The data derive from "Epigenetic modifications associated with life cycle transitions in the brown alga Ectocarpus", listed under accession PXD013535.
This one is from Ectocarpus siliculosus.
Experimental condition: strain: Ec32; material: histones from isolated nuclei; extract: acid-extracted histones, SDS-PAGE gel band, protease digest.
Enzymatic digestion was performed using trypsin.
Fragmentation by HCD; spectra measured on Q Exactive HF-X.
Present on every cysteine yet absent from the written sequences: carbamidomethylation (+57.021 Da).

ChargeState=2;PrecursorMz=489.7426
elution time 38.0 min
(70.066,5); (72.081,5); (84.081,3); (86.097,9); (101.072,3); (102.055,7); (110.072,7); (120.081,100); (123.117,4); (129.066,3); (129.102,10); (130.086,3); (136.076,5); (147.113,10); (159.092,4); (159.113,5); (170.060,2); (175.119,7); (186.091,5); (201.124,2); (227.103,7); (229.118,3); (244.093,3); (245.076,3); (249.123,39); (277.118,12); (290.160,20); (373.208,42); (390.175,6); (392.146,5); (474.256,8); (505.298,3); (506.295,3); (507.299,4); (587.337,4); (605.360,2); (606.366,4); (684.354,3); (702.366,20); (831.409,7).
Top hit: FEDLTPEK
Assignment confidence: 99%
Mods: none
Chemical formula: C44H67N9O16
Theoretical neutral mass: 977.4706 Da
Mass error: +0.1 ppm
Explained intensity: 76%
Cleavages seen: 6 of 7
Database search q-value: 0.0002
Protein's organism: Ectocarpus siliculosus
Observed mass: 977.471 Da
Peaks accounted for:
ion	m/z
immonium P	70.066
immonium K-NH3	84.081
immonium L/I	86.097
immonium E	102.055
immonium F	120.081
y1-H2O	129.102
y1-NH3	130.086
y1	147.113
internal PE	227.103
y4-NH3++	229.118
internal ED	245.076
a2	249.123
b2	277.118
y3	373.208
b3	392.146
y4	474.256
y5	587.337
y6-H2O	684.354
y6	702.366
y7	831.409